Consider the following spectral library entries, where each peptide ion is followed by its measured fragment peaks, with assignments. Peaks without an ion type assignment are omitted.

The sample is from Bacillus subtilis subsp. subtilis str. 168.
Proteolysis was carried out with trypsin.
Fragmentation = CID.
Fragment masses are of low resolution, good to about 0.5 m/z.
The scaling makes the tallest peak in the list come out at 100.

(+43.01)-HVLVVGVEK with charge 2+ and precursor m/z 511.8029
180.99 14 b1
280.17 33 b2
393.31 18 b3
432.35 20 y4
502.58 97 precursor-H2O^2
531.32 36 y5
630.37 61 y6
743.50 100 y7
842.59 68 y8
Chance of being right: 0.85